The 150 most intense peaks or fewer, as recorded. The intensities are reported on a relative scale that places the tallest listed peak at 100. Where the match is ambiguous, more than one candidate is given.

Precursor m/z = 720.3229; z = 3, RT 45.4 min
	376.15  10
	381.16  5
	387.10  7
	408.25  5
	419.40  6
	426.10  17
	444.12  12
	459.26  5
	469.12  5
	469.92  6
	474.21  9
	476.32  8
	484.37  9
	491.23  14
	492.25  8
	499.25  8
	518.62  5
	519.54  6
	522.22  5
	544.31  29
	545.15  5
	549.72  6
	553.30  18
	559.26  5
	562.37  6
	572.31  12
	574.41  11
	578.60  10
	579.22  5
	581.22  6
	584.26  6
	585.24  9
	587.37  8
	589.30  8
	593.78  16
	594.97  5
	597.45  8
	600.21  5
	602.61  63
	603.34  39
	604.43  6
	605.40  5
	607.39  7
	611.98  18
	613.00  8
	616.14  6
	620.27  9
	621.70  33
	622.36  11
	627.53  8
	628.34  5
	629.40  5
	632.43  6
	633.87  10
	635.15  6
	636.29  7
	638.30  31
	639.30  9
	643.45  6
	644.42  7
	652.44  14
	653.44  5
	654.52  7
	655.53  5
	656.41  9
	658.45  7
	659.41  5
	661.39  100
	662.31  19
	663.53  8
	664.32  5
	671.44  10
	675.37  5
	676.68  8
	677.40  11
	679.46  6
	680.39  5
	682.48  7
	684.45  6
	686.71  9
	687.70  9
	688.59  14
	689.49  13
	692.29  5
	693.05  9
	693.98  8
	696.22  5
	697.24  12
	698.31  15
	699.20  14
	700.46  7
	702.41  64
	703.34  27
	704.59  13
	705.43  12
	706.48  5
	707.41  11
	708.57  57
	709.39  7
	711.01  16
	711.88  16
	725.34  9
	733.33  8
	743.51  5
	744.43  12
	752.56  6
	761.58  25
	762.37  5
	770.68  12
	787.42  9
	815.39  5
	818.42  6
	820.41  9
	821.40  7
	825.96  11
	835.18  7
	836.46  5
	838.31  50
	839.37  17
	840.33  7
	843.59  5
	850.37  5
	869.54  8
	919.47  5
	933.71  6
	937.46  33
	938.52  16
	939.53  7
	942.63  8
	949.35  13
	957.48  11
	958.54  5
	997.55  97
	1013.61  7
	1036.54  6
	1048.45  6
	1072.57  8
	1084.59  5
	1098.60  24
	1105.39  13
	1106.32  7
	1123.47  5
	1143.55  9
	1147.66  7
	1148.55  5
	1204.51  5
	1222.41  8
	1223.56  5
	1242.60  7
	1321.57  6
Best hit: EM[Oxidation]QSQISDTSVVLSM[Oxidation]DNSR
ID confidence: 99%
PTMs: oxidation on M2 and oxidation on M15
Chemical formula: C84H143N25O37S2
Calculated monoisotopic mass: 2157.9518 Da
Backbone bonds with an ion: 10 of 18
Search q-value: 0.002
Precursor neutral mass: 2157.947 Da
Residues whose order the peaks leave open: E1-Q5, D8-V11, S18-R19
Fragment assignments: 376.15: y3, 491.23: y4, 638.30: y5, 725.34: y6, 838.31: y7, 937.46: y8, 770.68: y14^2+, 620.27: b5, 733.33: b6, 820.41: b7, 1222.41: b11, 611.98: b11^2+, 661.39: b12^2+, 949.35: b17^2+, 474.21: b4-H2O or y4-NH3, 553.30: b10-H2O^2+ or y10-H2O^2+, 761.58: b14^2+ or y14-H2O^2+, 639.30: y5 13C, 839.37: y7 13C, 938.52: y8 13C, 1223.56: b11 13C

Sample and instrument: Protein digestion was performed with trypsin. Instrument: LTQ Orbitrap Velos, CID. Fragment m/z values are accurate only to about 0.5.